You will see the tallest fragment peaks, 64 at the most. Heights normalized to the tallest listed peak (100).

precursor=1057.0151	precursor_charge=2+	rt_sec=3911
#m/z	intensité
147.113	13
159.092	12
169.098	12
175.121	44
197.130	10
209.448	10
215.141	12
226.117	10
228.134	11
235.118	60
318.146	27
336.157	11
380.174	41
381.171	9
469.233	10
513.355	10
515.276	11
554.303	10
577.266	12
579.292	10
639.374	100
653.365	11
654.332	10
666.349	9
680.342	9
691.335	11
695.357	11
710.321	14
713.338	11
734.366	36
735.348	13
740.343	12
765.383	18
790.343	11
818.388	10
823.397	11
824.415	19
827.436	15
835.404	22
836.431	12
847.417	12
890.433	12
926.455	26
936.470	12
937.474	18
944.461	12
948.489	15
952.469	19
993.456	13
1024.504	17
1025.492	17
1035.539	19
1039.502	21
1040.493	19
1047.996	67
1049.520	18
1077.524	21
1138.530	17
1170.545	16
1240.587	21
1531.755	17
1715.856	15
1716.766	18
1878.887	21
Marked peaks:
y1 +R 175.121
y4 +WTD 577.266
y5 +Y 740.343
y7 +SV 926.455
y14 1715.856
y15 +Y 1878.887
b2 +HP 235.118
b3-H2O 380.174
precursor-H2O 2+ 1047.996
imm. W 159.092
Candidate peptides: {"HPYALTLFEDSVYWTDR": 0.90}
Modified residues: none
Error: +9.6 ppm
Share of listed intensity explained: 26%
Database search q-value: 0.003
Measured neutral mass: 2112.016 Da

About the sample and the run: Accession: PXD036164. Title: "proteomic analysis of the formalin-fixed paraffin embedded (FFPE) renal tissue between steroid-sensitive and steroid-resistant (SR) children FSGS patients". The sample is from Homo sapiens. Sample details: material: kidney biopsy, formalin-fixed paraffin-embedded; clinical group: focal segmental glomerulosclerosis (children). Digestion: trypsin. Spectra from Q Exactive HF, fragmentation method HCD.